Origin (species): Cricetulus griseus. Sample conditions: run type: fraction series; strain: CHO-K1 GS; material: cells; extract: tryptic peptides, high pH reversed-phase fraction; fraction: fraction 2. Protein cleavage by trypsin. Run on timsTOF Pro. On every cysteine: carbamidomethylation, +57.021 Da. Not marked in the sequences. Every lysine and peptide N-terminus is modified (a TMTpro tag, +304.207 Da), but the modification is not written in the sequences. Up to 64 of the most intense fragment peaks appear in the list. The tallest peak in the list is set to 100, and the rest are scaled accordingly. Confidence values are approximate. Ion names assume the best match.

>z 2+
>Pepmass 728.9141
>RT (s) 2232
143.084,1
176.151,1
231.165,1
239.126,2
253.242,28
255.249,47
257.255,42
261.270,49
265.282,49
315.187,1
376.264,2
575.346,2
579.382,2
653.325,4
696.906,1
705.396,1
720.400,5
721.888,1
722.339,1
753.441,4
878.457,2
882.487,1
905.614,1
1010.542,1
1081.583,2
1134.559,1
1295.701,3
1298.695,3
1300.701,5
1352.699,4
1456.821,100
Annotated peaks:
m/z 579.382: y2 +QK
m/z 753.441: y4 +SS
m/z 882.487: y5 +E
m/z 1010.542: y6 +Q
m/z 1081.583: y7 +A
m/z 575.346: b3 +AAQ
m/z 878.457: b6 +ESS
m/z 720.400: p-NH3^2+
m/z 1456.821: p
Hits:
#1 AAQESSQK | 90%
Formula: C49[13C]14H107N13[15N]4O21; Calculated monoisotopic mass: 1455.8179 Da; Mass error: -2.9 ppm; Matched intensity: 32%; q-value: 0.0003; Observed mass: 1455.814 Da; Order taken from the database: Q7-K8